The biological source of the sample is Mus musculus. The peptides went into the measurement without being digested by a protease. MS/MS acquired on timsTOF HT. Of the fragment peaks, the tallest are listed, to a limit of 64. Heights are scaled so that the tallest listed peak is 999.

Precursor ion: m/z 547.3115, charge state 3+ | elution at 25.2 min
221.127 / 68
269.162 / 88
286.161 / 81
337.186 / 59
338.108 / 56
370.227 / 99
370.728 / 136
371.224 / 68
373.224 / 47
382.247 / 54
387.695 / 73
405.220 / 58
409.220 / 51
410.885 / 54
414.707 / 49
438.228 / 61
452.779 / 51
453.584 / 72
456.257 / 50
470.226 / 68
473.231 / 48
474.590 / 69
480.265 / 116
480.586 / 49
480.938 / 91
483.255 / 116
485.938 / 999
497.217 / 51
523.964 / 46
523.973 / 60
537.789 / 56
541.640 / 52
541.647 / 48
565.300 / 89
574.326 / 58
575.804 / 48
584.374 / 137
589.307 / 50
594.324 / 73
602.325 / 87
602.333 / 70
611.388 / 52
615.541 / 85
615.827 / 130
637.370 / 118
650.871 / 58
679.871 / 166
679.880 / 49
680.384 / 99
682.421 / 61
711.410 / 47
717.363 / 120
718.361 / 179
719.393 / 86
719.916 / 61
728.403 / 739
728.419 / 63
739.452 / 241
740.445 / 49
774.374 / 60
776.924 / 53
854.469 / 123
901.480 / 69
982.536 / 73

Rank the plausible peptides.
ALPKTFQDGATKLLH, 99%

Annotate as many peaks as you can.
  269.162 y2
  370.227 y7++
  382.247 y3
  453.584 y12+++
  483.255 y9-NH3++
  485.938 y13+++
  541.640 p-NH3+++
  565.300 y10++
  602.333 internal-PKTFQ
  611.388 y5
  615.827 y11++
  679.871 y12++
  682.421 y6
  719.393 y13-H2O++
  728.403 y13++
  739.452 y7
  854.469 y8
  901.480 b8
  982.536 y9